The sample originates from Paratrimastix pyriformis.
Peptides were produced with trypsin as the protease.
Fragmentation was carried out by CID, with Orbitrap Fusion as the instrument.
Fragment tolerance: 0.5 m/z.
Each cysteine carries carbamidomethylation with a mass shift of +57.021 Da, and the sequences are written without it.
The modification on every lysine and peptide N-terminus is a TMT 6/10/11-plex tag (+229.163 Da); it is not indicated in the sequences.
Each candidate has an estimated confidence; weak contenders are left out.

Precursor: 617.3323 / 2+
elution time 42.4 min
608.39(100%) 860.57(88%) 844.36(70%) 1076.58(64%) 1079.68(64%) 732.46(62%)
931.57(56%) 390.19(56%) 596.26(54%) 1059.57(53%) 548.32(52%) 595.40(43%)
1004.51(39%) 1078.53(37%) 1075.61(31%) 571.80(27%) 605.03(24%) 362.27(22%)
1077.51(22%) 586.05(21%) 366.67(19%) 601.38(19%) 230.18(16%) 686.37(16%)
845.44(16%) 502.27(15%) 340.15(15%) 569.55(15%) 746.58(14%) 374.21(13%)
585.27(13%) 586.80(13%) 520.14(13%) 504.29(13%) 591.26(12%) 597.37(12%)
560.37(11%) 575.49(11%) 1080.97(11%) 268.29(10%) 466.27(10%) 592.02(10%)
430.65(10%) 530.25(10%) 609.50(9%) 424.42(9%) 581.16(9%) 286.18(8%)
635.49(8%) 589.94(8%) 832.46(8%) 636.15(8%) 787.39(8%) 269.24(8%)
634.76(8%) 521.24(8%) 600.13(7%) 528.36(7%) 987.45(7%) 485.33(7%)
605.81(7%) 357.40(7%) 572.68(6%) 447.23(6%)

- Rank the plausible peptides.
  CGTALQAQR
Certainty: 99%

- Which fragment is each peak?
  286.18 -> y2-NH3 | 362.27 -> a1 | 374.21 -> y3 | 390.19 -> b1 | 447.23 -> b2 | 485.33 -> y4-NH3 | 502.27 -> y4 | 530.25 -> b3-H2O | 548.32 -> b3 | 601.38 -> b4-H2O | 608.39 -> p-H2O²⁺ | 686.37 -> y6 | 732.46 -> b5 | 787.39 -> y7 | 832.46 -> a6 | 844.36 -> y8 | 845.44 -> y8 M+1 | 860.57 -> b6 | 931.57 -> b7 | 1059.57 -> b8

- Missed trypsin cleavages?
  No missed sites.

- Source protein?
  Uncharacterized protein (PAPYR_2894, A0ABQ8UNC2), residues 78 to 86.

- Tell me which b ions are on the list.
  b1, b2, b3, b5, b6, b7 and b8.